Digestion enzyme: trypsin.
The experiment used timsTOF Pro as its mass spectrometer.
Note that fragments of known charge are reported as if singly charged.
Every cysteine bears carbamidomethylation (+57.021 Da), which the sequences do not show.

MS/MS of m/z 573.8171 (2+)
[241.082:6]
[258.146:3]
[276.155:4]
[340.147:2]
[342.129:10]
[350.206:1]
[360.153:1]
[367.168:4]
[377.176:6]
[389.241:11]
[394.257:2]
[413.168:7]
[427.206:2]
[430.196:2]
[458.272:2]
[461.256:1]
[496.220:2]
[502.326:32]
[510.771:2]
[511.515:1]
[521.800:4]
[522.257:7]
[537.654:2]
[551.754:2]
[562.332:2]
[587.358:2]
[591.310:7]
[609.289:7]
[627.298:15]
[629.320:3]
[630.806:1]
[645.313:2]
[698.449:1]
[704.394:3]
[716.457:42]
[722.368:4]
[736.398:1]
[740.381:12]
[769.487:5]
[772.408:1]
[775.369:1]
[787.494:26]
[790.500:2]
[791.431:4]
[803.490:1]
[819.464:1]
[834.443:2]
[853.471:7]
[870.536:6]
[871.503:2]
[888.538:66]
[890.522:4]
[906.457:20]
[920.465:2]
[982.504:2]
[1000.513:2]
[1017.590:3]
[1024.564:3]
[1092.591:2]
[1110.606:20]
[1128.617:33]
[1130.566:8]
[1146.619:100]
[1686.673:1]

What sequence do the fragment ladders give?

The precursor ion at m/z 573.8171 carries charge 2+, so its neutral mass is 1145.620 Da.

The y ions, taken from the C-terminus, build up from water plus a proton (19.018):
y2 276.155: +257.137 = a gap consistent with E + K, or R + T
y3 389.241: +113.086 = L/I
y4 502.326: +113.085 = L/I
y? 716.457: +214.131 = a gap consistent with L/I + T
y? 787.494: +71.037 = A
y? 888.538: +101.044 = T
y? 1017.590: +129.052 = E
Remaining mass between the last y ion and MH+: 129.04 = E

The b series is read from the N-terminus and starts from a proton (1.007):
b? 645.313: +644.306 = a gap of unknown composition
b? 1000.513: +355.200 = a gap of unknown composition
Remaining mass between the last b ion and MH+ - H2O: 128.10 = K

The complement of y 276.155 lies 129.03 from b 1000.513: E

Putting the steps together: EETA<gap 214.131>LLEK. This is not a full sequence. I and L are not distinguished.

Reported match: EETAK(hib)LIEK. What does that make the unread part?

- K(hib): calculated 214.132, observed 214.131
The whole peptide comes to 1145.618 Da, against 1145.620 measured.

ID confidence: highly likely
Annotation: 276.155 y2; 389.241 y3; 502.326 y4; 716.457 y5; 787.494 y6; 394.257 y6(2+); 888.538 y7; 1017.590 y8; 645.313 b5; 1000.513 b8; 258.146 y2-H2O; 698.449 y5-H2O; 769.487 y6-H2O; 870.536 y7-H2O; 871.503 y7-NH3; 241.082 b2-H2O; 342.129 b3-H2O; 413.168 b4-H2O; 627.298 b5-H2O; 740.381 b6-H2O; 853.471 b7-H2O; 982.504 b8-H2O